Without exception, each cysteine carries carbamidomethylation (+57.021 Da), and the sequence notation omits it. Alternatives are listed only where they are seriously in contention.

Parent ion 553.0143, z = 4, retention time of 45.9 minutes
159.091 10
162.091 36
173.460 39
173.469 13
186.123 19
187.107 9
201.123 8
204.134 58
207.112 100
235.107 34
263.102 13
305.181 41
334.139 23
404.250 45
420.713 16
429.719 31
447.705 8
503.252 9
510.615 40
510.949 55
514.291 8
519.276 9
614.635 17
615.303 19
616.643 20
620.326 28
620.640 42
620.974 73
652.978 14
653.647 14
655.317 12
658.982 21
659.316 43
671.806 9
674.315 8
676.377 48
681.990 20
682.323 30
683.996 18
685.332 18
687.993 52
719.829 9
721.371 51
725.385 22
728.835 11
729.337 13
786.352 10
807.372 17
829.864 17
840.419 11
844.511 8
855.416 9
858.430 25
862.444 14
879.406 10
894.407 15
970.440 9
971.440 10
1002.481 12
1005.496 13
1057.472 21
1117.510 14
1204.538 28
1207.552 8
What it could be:
- FSDYRPQFYFHTTDVTGK	99%
Modified residues: none
Formula: C103H141N25O30
Calculated monoisotopic mass: 2208.0276 Da
Cleavages seen: 12 of 17
Peptide ends: one end was not made by the enzyme
Order taken from the database: Y4-Q7, F8-Y9, G17-K18
Identified fragments:
* 207.112 = a(2)
* 620.974 = y(15)^3 M+1
* 204.134 = y(2)
* 687.993 = y(17)^3
* 721.371 = y(7)
* 404.250 = y(4)
* 659.316 = y(16)^3 M+1
* 620.640 = y(15)^3
* 305.181 = y(3)
* 235.107 = b(2)
* 429.719 = y(8)^2
* 1204.538 = b(9)
* 620.326 = y(6)
* 858.430 = y(8)
* 658.982 = y(16)^3
* 186.123 = y(2)-H2O
* 420.713 = y(8)-H2O^2
* 894.407 = b(7)
* 1005.496 = y(9)
* 840.419 = y(8)-H2O
* 786.352 = b(12)-H2O^2
* 519.276 = y(5)
* 187.107 = y(2)-NH3
* 503.252 = y(9)^2
* 447.705 = b(7)^2
* 201.123 = int(VT)

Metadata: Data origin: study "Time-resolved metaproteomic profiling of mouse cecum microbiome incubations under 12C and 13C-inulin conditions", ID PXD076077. Digestion was done with trypsin. Acquired on Orbitrap Fusion with HCD.